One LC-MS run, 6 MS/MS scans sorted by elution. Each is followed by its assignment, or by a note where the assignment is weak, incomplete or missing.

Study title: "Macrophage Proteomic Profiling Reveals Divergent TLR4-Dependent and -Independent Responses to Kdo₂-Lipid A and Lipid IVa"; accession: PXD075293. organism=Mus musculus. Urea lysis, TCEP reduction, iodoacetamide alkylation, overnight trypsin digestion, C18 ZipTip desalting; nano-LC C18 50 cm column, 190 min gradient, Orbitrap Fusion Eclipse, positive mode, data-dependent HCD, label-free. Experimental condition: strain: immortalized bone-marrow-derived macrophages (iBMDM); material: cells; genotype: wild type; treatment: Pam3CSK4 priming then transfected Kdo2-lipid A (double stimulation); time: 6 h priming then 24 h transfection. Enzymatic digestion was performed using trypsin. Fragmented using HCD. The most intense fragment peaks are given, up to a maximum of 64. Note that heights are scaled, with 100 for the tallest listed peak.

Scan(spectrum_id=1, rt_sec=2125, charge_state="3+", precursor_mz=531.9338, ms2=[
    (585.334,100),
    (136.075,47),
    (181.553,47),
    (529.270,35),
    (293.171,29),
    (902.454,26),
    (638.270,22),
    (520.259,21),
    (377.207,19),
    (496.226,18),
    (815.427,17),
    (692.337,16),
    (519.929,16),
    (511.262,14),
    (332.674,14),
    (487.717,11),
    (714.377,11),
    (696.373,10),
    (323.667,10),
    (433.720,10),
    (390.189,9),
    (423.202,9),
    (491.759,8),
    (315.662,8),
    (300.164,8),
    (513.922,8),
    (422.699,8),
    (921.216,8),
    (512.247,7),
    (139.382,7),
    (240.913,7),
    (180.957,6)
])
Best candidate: (cam)-NKQTYSTEPNNLK - 0.65; alternatively NK(cam)QTYSTEPNNLK - 0.10
Fragment annotation under the best match: immonium Y 136.075; y5^2 293.171; b2 300.164; b6^2 390.189; b8-H2O^2 496.226; b4-H2O 511.262; b4-NH3 512.247; b4 529.270; y5 585.334; b5 692.337; y6-H2O 696.373; y6 714.377; y7 815.427; y8 902.454

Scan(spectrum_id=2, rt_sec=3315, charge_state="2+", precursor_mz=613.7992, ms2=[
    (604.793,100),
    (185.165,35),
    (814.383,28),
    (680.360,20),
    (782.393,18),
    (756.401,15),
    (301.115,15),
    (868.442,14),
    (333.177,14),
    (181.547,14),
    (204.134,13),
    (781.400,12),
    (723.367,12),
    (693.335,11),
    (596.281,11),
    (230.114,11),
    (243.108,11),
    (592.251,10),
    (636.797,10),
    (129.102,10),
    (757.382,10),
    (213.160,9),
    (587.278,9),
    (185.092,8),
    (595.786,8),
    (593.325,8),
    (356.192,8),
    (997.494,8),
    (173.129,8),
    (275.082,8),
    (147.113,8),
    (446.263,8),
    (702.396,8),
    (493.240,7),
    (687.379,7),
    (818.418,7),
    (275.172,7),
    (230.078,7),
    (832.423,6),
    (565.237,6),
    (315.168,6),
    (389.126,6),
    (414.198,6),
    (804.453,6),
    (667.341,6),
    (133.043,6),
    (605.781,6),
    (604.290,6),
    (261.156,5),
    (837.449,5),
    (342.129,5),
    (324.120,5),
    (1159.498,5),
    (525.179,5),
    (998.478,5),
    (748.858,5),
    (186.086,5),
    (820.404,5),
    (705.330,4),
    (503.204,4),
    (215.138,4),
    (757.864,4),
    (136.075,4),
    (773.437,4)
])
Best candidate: QTESTSFLE(cam)K - 0.70; alternatively QTESTSFLEK(cam) - 0.05
Fragment annotation under the best match: y1-H2O 129.102; y1 147.113; b2 230.114; y2-H2O 315.168; y2 333.177; b3-NH3 342.129; y3 446.263; y4 593.325; p-H2O^2 604.793; y5 680.360; y6 781.400; y7 868.442; y8 997.494

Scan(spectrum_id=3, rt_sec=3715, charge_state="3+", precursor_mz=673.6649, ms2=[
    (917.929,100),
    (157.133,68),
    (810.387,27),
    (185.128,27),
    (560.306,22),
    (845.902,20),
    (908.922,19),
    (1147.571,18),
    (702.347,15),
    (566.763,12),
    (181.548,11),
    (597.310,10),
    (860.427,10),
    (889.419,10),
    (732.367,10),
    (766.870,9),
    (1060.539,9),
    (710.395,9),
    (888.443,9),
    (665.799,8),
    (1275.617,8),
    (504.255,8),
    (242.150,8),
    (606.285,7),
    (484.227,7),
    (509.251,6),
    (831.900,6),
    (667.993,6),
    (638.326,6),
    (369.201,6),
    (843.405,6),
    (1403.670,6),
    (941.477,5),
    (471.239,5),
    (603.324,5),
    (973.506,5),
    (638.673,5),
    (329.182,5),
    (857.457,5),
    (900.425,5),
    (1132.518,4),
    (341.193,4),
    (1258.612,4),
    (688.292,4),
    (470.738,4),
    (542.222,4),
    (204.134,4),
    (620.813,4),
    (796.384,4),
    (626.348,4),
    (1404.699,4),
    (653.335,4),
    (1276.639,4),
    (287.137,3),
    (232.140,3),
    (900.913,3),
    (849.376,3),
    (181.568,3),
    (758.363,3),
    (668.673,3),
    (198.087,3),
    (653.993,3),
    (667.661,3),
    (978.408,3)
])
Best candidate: AIGSASEGAQSSLQEVYHK(cam) - 0.55; alternatively AIGSASEGAQSSLQEVYH(cam)K - 0.20
Fragment annotation under the best match: a2 157.133; b2 185.128; y1 204.134; b3 242.150; int. AQS 287.137; b4 329.182; y2 341.193; y3 504.255; y4 603.324; p-H2O^3 667.661; p-NH3^3 667.993; y12^2 702.347; y5 732.367; y13-NH3^2 758.363; y13^2 766.870; y14^2 810.387; y6-NH3 843.405; y15^2 845.902; y6 860.427; y16^2 889.419; y17-H2O^2 908.922; y17^2 917.929; y7 973.506; y8 1060.539; y9 1147.571; y10-NH3 1258.612

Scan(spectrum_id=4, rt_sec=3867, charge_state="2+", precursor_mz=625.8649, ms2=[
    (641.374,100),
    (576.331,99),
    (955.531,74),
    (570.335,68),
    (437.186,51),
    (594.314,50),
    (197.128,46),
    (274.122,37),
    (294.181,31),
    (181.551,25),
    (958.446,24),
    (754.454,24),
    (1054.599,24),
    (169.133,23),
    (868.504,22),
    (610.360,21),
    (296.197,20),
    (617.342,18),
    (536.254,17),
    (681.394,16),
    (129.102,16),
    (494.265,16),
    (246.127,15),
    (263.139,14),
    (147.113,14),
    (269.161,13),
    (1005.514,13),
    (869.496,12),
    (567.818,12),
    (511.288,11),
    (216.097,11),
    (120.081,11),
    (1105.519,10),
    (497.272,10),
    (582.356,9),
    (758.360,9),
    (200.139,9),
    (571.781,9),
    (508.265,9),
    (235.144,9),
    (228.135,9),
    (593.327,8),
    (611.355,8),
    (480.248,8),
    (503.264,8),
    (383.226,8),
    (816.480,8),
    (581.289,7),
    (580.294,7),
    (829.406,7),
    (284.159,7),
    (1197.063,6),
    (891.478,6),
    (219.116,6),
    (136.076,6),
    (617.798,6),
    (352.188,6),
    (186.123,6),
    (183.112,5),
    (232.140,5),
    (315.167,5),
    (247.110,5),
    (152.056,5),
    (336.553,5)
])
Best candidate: VPVSNIAPAAVGR - 0.99
Fragment annotation: a2 169.133; b2 197.128; int. NI-CO 200.139; int. NI 228.135; y2 232.140; int. PVS 284.159; b3 296.197; int. SNI 315.167; b4 383.226; b5-NH3 480.248; b5 497.272; int. PVSNI 511.288; y12-NH3^2 567.818; y6 570.335; y12^2 576.331; b6-NH3 593.327; b6 610.360; p-NH3^2 617.342; y7 641.374; b7 681.394; y8 754.454; y9 868.504; y10 955.531; y11 1054.599

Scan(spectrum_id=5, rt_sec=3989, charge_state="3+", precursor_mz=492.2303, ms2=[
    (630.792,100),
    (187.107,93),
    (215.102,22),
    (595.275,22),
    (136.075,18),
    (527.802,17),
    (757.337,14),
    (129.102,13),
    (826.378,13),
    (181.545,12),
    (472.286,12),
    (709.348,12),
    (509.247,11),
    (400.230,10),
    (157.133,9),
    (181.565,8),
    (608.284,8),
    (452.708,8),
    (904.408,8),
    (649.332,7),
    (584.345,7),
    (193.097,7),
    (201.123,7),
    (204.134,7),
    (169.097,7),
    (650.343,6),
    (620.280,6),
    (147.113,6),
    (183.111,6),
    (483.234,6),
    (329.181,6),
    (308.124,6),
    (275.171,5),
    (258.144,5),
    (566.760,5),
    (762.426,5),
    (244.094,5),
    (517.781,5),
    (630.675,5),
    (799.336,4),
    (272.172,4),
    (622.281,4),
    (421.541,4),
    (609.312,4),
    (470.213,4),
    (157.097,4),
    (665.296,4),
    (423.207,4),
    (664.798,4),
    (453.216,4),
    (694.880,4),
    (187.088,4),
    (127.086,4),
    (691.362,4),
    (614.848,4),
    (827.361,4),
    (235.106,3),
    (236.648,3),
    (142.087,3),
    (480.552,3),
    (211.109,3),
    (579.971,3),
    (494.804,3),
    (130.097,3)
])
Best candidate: DVAGDIFHQQC(cam)K(cam) - 0.30; alternatively DVAGDIFH(cam)QQC(cam)K - 0.20
Fragment annotation under the best match: a2 187.107; y1 204.134; b2 215.102; int. AGD 244.094; a3 258.144; y6^2 452.708; y7^2 509.247; y8^2 566.760; y9^2 595.275; y4 620.280; y10-NH3^2 622.281; y10^2 630.792; y5 757.337; y6 904.408

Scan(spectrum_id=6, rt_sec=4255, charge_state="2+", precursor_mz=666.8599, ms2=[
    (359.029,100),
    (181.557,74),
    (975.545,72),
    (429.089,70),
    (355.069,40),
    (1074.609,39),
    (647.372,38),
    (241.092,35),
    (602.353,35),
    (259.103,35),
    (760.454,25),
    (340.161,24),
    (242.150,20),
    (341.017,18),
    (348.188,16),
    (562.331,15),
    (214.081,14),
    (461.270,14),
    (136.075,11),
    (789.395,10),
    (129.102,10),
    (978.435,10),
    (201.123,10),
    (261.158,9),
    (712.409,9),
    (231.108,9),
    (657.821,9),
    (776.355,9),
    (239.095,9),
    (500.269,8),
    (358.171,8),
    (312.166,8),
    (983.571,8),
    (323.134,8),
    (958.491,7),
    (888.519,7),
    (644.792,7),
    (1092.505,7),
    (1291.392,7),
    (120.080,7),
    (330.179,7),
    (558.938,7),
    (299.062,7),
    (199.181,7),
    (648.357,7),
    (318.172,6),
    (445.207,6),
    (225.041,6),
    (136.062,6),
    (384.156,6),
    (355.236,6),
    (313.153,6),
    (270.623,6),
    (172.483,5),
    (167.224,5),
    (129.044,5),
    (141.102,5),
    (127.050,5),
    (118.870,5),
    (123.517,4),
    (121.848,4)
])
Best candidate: (cam)-NSVSQISVLSGGK - 0.65
Fragment annotation: y1-H2O 129.102; a2 231.108; b2-H2O 241.092; b2 259.103; y3 261.158; a3 330.179; b3-H2O 340.161; y4 348.188; b3 358.171; b4 445.207; y5 461.270; y7 647.372; y8 760.454; y9 888.519; y10 975.545; y11 1074.609